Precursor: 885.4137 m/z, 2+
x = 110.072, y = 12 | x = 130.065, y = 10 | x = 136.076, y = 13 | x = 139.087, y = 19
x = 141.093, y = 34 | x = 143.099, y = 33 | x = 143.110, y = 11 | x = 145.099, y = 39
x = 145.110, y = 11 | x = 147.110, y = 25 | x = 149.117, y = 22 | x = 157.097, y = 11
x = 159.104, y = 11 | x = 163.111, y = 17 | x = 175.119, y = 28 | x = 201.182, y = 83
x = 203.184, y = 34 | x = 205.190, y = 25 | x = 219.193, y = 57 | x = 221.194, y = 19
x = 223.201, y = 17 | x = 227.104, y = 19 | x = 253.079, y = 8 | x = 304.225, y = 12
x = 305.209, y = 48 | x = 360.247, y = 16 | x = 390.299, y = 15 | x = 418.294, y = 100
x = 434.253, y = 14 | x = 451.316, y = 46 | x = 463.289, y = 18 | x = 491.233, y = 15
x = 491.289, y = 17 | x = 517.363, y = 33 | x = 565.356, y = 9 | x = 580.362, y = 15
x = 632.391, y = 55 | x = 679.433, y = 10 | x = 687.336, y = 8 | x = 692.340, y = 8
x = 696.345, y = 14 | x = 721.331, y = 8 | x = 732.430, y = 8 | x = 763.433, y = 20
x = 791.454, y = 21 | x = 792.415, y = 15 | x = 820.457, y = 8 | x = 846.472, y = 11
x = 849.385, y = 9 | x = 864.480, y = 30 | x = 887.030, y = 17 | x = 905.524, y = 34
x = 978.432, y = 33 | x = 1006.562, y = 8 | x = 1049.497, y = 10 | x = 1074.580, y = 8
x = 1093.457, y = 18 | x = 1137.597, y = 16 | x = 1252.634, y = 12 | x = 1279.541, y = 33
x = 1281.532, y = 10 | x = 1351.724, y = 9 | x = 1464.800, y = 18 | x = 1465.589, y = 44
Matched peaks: y1 +R 175.119, y4 +GMQ 491.233, y6 +TE 721.331, y7 +Q 849.385, y8 +E 978.432, y9 +D 1093.457, y10 +W 1279.541, b1 +(itraq8)-W 491.289, b5 1049.497
Assignment: (itraq8)-WWDEQTEGMQR [0.90]
PTMs: an iTRAQ 8-plex tag on the N-terminus
Elemental formula: C70[13C]7H112N21[15N]O24S
Backbone bonds with an ion: 7 of 10
Protein: Alpha-mannosidase (C7M84_021358, A0A3R7QZR3)
Residues: 131-141
Protein's organism: Penaeus vannamei
Neutral mass: 1768.813 Da
Probably co-isolated: (itraq8)-LVDMTPEVEK(itraq8) [z=2] - y1 451.316, b2 517.363, y2 580.362, b3 632.391, y3 679.433, b4 763.433, b5 864.480, y5 905.524, y8 1252.634

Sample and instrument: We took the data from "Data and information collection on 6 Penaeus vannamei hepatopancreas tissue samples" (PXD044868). The sample was prepared from Penaeus vannamei. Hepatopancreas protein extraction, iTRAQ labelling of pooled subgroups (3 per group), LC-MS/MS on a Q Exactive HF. Experimental condition: material: hepatopancreas; treatment: white spot syndrome virus infection; time: 12 h post infection. Digested with trypsin. The instrument was Q Exactive HF.